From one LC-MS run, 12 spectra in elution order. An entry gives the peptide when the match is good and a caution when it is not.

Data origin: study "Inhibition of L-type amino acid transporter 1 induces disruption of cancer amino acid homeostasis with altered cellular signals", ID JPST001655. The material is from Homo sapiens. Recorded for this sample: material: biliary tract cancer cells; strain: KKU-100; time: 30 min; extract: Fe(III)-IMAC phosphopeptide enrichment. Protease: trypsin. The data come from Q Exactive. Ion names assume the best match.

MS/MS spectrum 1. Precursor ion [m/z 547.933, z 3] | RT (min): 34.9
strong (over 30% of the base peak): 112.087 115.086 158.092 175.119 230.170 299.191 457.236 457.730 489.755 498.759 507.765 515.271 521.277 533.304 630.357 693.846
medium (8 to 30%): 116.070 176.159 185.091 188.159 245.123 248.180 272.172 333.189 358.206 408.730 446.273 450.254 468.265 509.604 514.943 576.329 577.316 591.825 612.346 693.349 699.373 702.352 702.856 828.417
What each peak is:
mz,ion
112.087,imm(R-NH3)
158.092,y1-NH3
175.119,y1
230.170,cleaved tag
245.123,y2-NH3
333.189,y3
358.206,b5^2
446.273,y4
457.236,b7-H3PO4^2
514.943,parent-H3PO4^3
521.277,y10-H3PO4^2
533.304,y5
612.346,y6-H2O
630.357,y6
699.373,y7-H3PO4
828.417,y8-H3PO4
Match: [TMT6plex]-QGSGRES[Phospho]PSLASR picked at isotope +1
Match probability: 0.80
Alternative assignments: something else, 0.20
Neutral mass: 1640.777 Da (M+1 peak)

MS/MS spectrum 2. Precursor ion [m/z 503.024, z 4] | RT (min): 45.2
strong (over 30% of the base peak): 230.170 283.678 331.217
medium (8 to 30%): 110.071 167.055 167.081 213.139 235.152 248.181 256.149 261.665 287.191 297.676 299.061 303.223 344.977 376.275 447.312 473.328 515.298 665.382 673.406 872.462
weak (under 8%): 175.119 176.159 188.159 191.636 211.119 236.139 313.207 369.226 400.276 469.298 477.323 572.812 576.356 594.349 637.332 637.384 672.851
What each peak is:
mz,ion
230.170,cleaved tag
303.223,a1
331.217,b1
376.275,y1
400.276,a2
447.312,y2
469.298,a3
515.298,y7^2
572.812,y8^2
576.356,y3
594.349,b4
637.332,y9^2
637.384,a5
665.382,b5
672.851,y10^2
673.406,y4
Match: [TMT6plex]-TPS[Dehydrated]PAAEDAREPEAK[TMT6plex]
Match probability: 0.80
Alternative assignments: something else, 0.20
Neutral mass: 2008.067 Da

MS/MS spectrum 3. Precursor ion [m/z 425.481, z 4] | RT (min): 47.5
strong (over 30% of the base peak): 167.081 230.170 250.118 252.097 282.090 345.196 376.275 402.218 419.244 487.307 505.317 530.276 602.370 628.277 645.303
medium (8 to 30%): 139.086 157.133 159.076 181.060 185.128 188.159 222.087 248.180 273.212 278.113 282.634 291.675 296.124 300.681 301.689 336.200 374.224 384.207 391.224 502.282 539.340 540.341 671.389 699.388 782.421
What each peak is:
mz,ion
139.086,int. S[Dehydrated]P-CO
157.133,int. AI-CO
167.081,int. S[Dehydrated]P
185.128,int. AI
230.170,cleaved tag
278.113,int. S[Dehydrated]PE-H2O
296.124,int. S[Dehydrated]PE
301.689,y3^2
336.200,y4^2
345.196,b1
374.224,a2
376.275,y1
384.207,b2-H2O
391.224,y5-H2O^2
402.218,b2
487.307,y2-H2O
502.282,a3
505.317,y2
530.276,b3
602.370,y3
628.277,b4-NH3
645.303,b4
671.389,y4
782.421,y5-NH3
Match: [TMT6plex]-DGQDAIAQS[Dehydrated]PEK[TMT6plex]
Match probability: 0.90
Explained intensity: 70%
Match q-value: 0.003
Protein match: SAFB-like transcription modulator (SLTM, Q9NWH9)
Taxon: Homo sapiens
Neutral mass: 1697.895 Da

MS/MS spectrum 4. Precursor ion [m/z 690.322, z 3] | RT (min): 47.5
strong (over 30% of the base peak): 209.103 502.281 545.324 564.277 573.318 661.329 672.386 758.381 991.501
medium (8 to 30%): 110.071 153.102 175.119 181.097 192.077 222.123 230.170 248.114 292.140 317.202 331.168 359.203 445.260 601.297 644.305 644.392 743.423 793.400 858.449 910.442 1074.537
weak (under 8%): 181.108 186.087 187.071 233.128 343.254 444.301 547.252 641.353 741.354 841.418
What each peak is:
mz,ion
175.119,y1
343.254,b1
502.281,y5
573.318,y6
672.386,y7
Match: [TMT6plex]-LAAT[Phospho]S[Phospho]AS[Phospho]ARVVAAGAQR
Match probability: 0.55
Alternative assignments: something else, 0.45
Neutral mass: 2067.944 Da

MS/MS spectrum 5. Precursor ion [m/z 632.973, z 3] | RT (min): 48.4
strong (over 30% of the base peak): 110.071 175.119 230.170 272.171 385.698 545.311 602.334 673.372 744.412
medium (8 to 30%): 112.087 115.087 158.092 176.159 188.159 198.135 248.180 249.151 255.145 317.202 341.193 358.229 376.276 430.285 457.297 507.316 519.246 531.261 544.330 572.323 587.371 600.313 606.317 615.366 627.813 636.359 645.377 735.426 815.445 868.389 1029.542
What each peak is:
mz,ion
112.087,imm(R-NH3)
158.092,y1-NH3
175.119,y1
230.170,cleaved tag
249.151,y4-H3PO4^2
255.145,y2-NH3
272.171,y2
317.202,b1
341.193,y3-H3PO4
385.698,y7-H3PO4^2
430.285,b2
545.311,b3
600.313,parent-H3PO4^3
602.334,b4
627.813,y13-H3PO4^2
645.377,a5
673.372,b5
744.412,b6
815.445,b7
1029.542,b9
Match: [TMT6plex]-SLDGAAAVDSADRS[Phospho]PR
Match probability: 0.99
Explained intensity: 66%
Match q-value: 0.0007
Protein match: Protein 4.1 (EPB41, P11171)
Taxon: Homo sapiens
Neutral mass: 1895.897 Da

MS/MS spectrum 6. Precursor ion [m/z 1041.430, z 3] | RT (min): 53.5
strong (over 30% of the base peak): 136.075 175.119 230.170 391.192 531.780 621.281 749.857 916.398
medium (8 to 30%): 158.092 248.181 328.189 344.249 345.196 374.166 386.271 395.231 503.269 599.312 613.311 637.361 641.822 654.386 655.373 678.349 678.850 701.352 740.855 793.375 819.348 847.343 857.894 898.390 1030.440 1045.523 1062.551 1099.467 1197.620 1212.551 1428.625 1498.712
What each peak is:
mz,ion
136.075,imm(Y)
158.092,y1-NH3
175.119,y1
230.170,cleaved tag
374.166,y3-NH3
386.271,b1
391.192,y3
503.269,b7^2
531.780,b8^2
613.311,b9^2
621.281,y5
637.361,b4-NH3
641.822,b10^2
654.386,b4
740.855,b12-NH3^2
819.348,y7-H3PO4
916.398,y8-H3PO4
1030.440,y9-H3PO4
1045.523,b8-NH3
1062.551,b8
Match: [TMT6plex]-RGPNYTSGYGTNSELS[Phospho]NPS[Phospho]ETESER picked at isotope +1
Match probability: 0.50
Alternative assignments: [TMT6plex]-RGPNYTSGYGTNS[Phospho]ELSNPS[Phospho]ETESER picked at isotope +1, 0.30; [TMT6plex]-RGPNYTSGYGT[Phospho]NSELSNPS[Phospho]ETESER picked at isotope +1, 0.15
Protein match: RNA-binding protein FXR1 (FXR1, P51114)
Taxon: Homo sapiens
Neutral mass: 3121.268 Da (M+1 peak)

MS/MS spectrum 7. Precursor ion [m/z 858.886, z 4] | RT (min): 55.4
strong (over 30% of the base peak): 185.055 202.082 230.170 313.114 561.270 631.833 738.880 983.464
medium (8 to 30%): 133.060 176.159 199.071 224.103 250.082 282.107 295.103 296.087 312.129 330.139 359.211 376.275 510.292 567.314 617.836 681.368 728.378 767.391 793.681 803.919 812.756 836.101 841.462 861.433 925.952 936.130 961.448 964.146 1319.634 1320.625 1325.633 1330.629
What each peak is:
mz,ion
133.060,y1
202.082,y2-H3PO4
230.170,cleaved tag
330.139,y3-H3PO4
359.211,b1
510.292,b5^2
561.270,b3
567.314,b6^2
631.833,b7^2
681.368,b8^2
738.880,b9^2
767.391,b10^2
Match: [TMT6plex]-ESDTK[TMT6plex]NEVN[Deamidated]GTS[Phospho]EDIK[TMT6plex]SEGDTQS[Phospho]N
Match probability: 0.90
Explained intensity: 51%
Protein match: Luc7-like protein 3 (LUC7L3, O95232)
Taxon: Homo sapiens
Neutral mass: 3431.515 Da

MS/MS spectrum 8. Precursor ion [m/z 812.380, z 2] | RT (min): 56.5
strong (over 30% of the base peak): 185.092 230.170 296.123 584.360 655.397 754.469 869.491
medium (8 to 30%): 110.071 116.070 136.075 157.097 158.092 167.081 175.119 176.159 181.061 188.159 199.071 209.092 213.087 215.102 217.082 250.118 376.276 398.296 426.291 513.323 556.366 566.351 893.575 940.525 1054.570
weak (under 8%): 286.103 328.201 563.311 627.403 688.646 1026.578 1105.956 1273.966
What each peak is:
mz,ion
116.070,y1
185.092,y2-H3PO4
199.071,int. SE-H2O
215.102,int. VD
217.082,int. SE
230.170,cleaved tag
398.296,a2
426.291,b2
513.323,b3
556.366,a4
566.351,b4-H2O
584.360,b4
627.403,a5
655.397,b5
754.469,b6
869.491,b7
940.525,b8
1026.578,a9
1054.570,b9
Match: [TMT6plex]-PVSAAVDANASES[Phospho]P
Match probability: 0.90
Alternative assignments: [TMT6plex]-PVSAAVDANAS[Phospho]ESP, 0.05
Explained intensity: 69%
Protein match: Golgi reassembly-stacking protein 2 (GORASP2, Q9H8Y8)
Taxon: Homo sapiens
Neutral mass: 1622.745 Da

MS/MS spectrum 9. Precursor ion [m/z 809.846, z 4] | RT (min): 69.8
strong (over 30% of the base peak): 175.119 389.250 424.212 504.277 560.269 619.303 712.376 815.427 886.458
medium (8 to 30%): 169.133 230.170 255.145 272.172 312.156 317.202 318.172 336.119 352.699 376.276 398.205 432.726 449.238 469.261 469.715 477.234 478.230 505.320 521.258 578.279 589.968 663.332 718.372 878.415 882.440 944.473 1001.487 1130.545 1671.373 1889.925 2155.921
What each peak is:
mz,ion
175.119,y1
230.170,cleaved tag
312.156,int. PVD
317.202,b1
389.250,y3
449.238,a2
477.234,b2
504.277,y4
560.269,b3-H3PO4
619.303,y5
718.372,y6
815.427,y7
882.440,y16-H3PO4^2
886.458,y8
1001.487,y9
1130.545,y10
Match: [TMT6plex]-SC[Carbamidomethyl]T[Phospho]PS[Phospho]PDQISHRAS[Phospho]LEDAPVDDLTR
Match probability: 0.40
Alternative assignments: [TMT6plex]-SC[Carbamidomethyl]T[Phospho]PS[Phospho]PDQIS[Phospho]HRASLEDAPVDDLTR, 0.30; [TMT6plex]-SC[Carbamidomethyl]TPS[Phospho]PDQIS[Phospho]HRAS[Phospho]LEDAPVDDLTR, 0.25
Protein match: Zinc finger CCCH-type antiviral protein 1 (ZC3HAV1, Q7Z2W4)
Taxon: Homo sapiens
Neutral mass: 3235.355 Da

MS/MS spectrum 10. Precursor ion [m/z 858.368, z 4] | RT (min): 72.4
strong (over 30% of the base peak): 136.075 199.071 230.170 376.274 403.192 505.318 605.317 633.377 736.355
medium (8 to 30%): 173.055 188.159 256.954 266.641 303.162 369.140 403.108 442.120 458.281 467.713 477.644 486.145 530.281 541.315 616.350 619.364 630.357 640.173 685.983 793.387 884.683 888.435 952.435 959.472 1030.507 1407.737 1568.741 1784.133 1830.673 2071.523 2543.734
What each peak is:
mz,ion
136.075,imm(Y)
230.170,cleaved tag
376.274,y1
458.281,b2
505.318,y2
541.315,b3-CH4SO
605.317,b3
616.350,y3-NH3
633.377,y3
736.355,b4
Match: [TMT6plex]-VEM[Oxidation]MS[Phospho]EAALNGNGDDLNNYDSDDQEK[TMT6plex] picked at isotope +2
Match probability: 0.20
Alternative assignments: [TMT6plex]-VEM[Oxidation]MSEAALN[Deamidated]GNGDDLNNY[Phospho]DSDDQEK[TMT6plex] picked at isotope +1, 0.15; [TMT6plex]-VEM[Oxidation]MSEAALNGN[Deamidated]GDDLNNY[Phospho]DSDDQEK[TMT6plex] picked at isotope +1, 0.10; [TMT6plex]-VEM[Oxidation]MSEAALNGNGDDLNNYDS[Phospho]DDQEK[TMT6plex] picked at isotope +2, 0.05; something else, 0.50
Neutral mass: 3429.443 Da (M+2 peak)

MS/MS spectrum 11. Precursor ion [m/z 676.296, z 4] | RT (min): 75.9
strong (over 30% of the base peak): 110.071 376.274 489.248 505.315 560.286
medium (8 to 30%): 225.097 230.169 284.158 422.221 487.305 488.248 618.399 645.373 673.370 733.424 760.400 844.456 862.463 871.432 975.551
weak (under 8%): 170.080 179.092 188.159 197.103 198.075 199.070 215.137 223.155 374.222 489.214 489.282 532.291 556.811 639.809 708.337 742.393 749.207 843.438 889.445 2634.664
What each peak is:
mz,ion
110.071,imm(H)
230.169,cleaved tag
374.222,b2
376.274,y1
487.305,y2-H2O
489.248,b3
505.315,y2
532.291,a4
556.811,y7^2
560.286,b4
618.399,y3
645.373,a5
673.370,b5
733.424,y4
742.393,b6-H2O
760.400,b6
844.456,y5-H2O
862.463,y5
871.432,b7-H2O
889.445,b7
975.551,y6
Match: [TMT6plex]-GSDALSETS[Phospho]S[Phospho]VS[Phospho]HIEDLEK[TMT6plex]
Match probability: 0.35
Alternative assignments: [TMT6plex]-GSDALSET[Phospho]S[Phospho]S[Phospho]VSHIEDLEK[TMT6plex], 0.25; [TMT6plex]-GSDALSET[Phospho]S[Phospho]SVS[Phospho]HIEDLEK[TMT6plex], 0.15; [TMT6plex]-GSDALSET[Phospho]SS[Phospho]VS[Phospho]HIEDLEK[TMT6plex], 0.15
Protein match: Pyridoxal-dependent decarboxylase domain-containing protein 1 (PDXDC1, Q6P996)
Taxon: Homo sapiens
Neutral mass: 2701.155 Da

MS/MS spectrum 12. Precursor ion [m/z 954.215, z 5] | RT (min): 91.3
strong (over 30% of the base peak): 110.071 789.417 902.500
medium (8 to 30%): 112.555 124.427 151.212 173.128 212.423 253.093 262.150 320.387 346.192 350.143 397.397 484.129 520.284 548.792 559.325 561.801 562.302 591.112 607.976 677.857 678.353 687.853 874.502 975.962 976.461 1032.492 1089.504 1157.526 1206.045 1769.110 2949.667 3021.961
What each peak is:
mz,ion
110.071,imm(H)
253.093,int. HD
262.150,y2
350.143,int. PHD
520.284,b7^2
559.325,b3
561.801,b8-H2O^2
562.302,b8-H2O^2 13C
677.857,b10^2
678.353,b10^2 13C
687.853,y10-H3PO4^2
789.417,b5
874.502,a6
902.500,b6
1206.045,y18^2
Match: [TMT6plex]-SLEETLHTVDLS[Phospho]S[Phospho]DDDLPHDEEALEDS[Phospho]AEEK[TMT6plex]VEESR
Match probability: 0.20
Alternative assignments: [TMT6plex]-SLEETLHT[Phospho]VDLSS[Phospho]DDDLPHDEEALEDS[Phospho]AEEK[TMT6plex]VEESR, 0.10; [TMT6plex]-SLEETLHT[Phospho]VDLS[Phospho]SDDDLPHDEEALEDS[Phospho]AEEK[TMT6plex]VEESR, 0.10; something else, 0.60
Neutral mass: 4766.039 Da